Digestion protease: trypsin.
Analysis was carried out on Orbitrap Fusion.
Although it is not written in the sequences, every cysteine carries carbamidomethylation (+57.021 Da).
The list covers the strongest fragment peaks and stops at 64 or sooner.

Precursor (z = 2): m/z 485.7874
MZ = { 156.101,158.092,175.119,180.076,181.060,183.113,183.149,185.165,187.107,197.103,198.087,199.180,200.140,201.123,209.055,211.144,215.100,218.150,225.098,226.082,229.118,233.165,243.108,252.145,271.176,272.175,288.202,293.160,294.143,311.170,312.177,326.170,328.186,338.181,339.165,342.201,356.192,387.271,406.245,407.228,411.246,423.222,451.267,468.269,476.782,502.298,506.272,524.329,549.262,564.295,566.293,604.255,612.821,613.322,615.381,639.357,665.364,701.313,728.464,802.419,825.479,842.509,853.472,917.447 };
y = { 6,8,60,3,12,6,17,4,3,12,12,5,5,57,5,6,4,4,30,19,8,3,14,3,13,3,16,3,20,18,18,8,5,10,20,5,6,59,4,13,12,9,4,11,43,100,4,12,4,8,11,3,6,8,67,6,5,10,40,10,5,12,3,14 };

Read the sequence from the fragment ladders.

Charge 2+ and m/z 485.7874 put the neutral mass of the precursor at 969.560 Da.

y series, read from the C-terminus, beginning at water plus a proton (19.018):
y1 175.119: +156.101 = R
y2 288.202: +113.083 = L/I
y3 387.271: +99.069 = V
y4 502.298: +115.027 = D
y5 615.381: +113.083 = L/I
y6 728.464: +113.083 = L/I
y7 842.509: +114.045 = N
Step from the final y ion to the whole peptide (MH+): 128.06 = Q

The b ions, taken from the N-terminus, build up from a proton (1.007):
b2 243.108: +242.101 = a mass that would fit N + Q
b3 356.192: +113.084 = L/I

The matched peptide reads QNLLDVIR and has a calculated mass of 969.561 Da. Caveat: nothing in these steps tells L from I.

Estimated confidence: 99%
Fragment matches:
175.119  y(1)
288.202  y(2)
387.271  y(3)
502.298  y(4)
615.381  y(5)
728.464  y(6)
842.509  y(7)
243.108  b(2)
356.192  b(3)
158.092  y(1)-NH3
271.176  y(2)-NH3
825.479  y(7)-NH3
225.098  b(2)-H2O
226.082  b(2)-NH3
338.181  b(3)-H2O
339.165  b(3)-NH3
451.267  b(4)-H2O
566.293  b(5)-H2O
665.364  b(6)-H2O
476.782  precursor-H2O 2+
328.186  internal LDV
342.201  internal LLD
Probably mixed in: DIPPLDYDLVHR/3 at m/z 484.92, with b(2) 229.118, y(2) 312.177, b(3) 326.170, y(3) 411.246, b(4) 423.222, y(4) 524.329, y(5) 639.357, y(6) 802.419, y(7) 917.447